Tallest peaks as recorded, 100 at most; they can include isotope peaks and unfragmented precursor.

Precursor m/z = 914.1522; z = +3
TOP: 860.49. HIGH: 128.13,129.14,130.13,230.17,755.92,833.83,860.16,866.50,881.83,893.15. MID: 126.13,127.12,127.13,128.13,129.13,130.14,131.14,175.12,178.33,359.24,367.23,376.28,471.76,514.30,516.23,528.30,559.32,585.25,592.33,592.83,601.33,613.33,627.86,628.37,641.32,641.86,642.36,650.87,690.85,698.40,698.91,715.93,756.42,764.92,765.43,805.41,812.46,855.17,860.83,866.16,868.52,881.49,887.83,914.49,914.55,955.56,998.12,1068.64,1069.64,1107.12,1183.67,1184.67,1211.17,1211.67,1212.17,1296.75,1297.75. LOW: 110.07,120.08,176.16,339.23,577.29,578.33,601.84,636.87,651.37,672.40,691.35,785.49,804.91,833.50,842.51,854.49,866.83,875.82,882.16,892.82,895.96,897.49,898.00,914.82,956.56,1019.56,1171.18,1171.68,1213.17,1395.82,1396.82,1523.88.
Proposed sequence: (+229.16)-HC(+45.99)S(+79.97)K(+229.16)IQVIDISM(+15.99)ILAEAIR - secure
Modifications: a TMT 6/10/11-plex tag on the N-terminus, methylthio (MMTS) blocking on C2, phosphorylation on S3, a TMT 6/10/11-plex tag on K4 and oxidation on M12; Bond coverage: 12 of 18; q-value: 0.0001
Fragment assignments:
- y1, 175.12
- y3, 359.24
- y5, 559.32
- y6, 672.40
- y7, 785.49
- y9, 1019.56
- b1, 367.23
- b2, 516.23
- b5²⁺, 577.29
- b6²⁺, 641.32
- b7²⁺, 690.85
- b9²⁺, 804.91
- y8-CH4SO, 868.52
- y9-CH4SO, 955.56
- y10-CH4SO, 1068.64
- y11-CH4SO, 1183.67
- y12-CH4SO, 1296.75
- y13-CH4SO, 1395.82
- y14-CH4SO, 1523.88
- b3-H3PO4, 585.25
- b4-H3PO4²⁺, 471.76
- b5-H3PO4²⁺, 528.30
- b6-H3PO4²⁺, 592.33
- b7-H3PO4²⁺, 641.86
- b8-H3PO4²⁺, 698.40
- b9-H3PO4²⁺, 755.92
- b10-H3PO4²⁺, 812.46
- b11-H2O²⁺, 895.96
- a1, 339.23
- prec-H3PO4³⁺, 881.49
- prec-CH4SO³⁺, 892.82
- imm. H, 110.07
- whole tag, 230.17
- reporter ion, 126.13
- reporter ion, 127.12
- reporter ion, 127.13
- reporter ion, 128.13
- reporter ion, 128.13
- reporter ion, 129.13
- reporter ion, 129.14
- reporter ion, 130.13
- reporter ion, 130.14
- reporter ion, 131.14
- b6-H3PO4²⁺+i, 592.83
- b7-H3PO4²⁺+i, 642.36
- b7²⁺+i, 691.35
- b8-H3PO4²⁺+i, 698.91
- b9-H3PO4²⁺+i, 756.42
- b9²⁺+i, 805.41
- y9-CH4SO+i, 956.56
- y10-CH4SO+i, 1069.64
- y11-CH4SO+i, 1184.67
- y12-CH4SO+i, 1297.75
- y13-CH4SO+i, 1396.82

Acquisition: Species sampled: Mus musculus. Recorded for this sample: strain: C57BL/6J; material: quadriceps muscle; extract: TiO2 phosphopeptide enrichment (acetyl-lysine flow-through); sex: male; mixed groups: young, aged, aged + Corylin, pooled reference. The sample was digested using trypsin. The peptides were measured on Orbitrap Fusion Lumos.